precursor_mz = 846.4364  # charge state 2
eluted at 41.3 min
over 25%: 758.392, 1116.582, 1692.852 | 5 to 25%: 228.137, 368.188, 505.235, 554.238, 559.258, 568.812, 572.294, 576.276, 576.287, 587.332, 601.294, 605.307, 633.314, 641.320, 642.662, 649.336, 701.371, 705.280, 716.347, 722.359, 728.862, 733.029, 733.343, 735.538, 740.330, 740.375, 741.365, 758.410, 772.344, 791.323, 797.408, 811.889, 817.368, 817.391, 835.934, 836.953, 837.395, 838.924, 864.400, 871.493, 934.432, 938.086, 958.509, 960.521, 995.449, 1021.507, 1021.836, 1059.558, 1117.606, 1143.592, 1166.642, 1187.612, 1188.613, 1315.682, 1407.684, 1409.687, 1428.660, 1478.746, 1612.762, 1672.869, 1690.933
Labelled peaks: 587.332 (y5), 701.371 (y6), 758.392 (y7), 958.509 (y9), 1059.558 (y10), 1116.582 (y11), 1187.612 (y12), 1478.746 (y14), 505.235 (b5), 576.276 (b6), 1315.682 (b14), 741.365 (y7-NH3), 649.336 (y13-H2O^2), 559.258 (b6-NH3), 716.347 (b8-H2O), 1188.613 (y12 isotope)
Match: GGVYQAGTLSGNPLAMR, 98%
Modified residues: none; Calculated monoisotopic mass: 1690.8461 Da; Backbone bonds with an ion: 9 of 16; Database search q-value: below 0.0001; Protein: Glutamate-1-semialdehyde 2,1-aminomutase (hemL, A0A3M7TFZ2); Location: 292-308; Stretches of unproven order: G1-V3, Y4-Q5, L9-S10, P13-L14, A15-R17

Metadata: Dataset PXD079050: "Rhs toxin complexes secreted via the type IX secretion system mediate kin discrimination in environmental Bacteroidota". Species of origin: Chryseobacterium nematophagum. The sample: material: culture supernatant (secreted proteins); genotype: wild type; time: overnight culture; extract: TCA precipitation. The protein sample was treated with trypsin for digestion. The data come from timsTOF HT.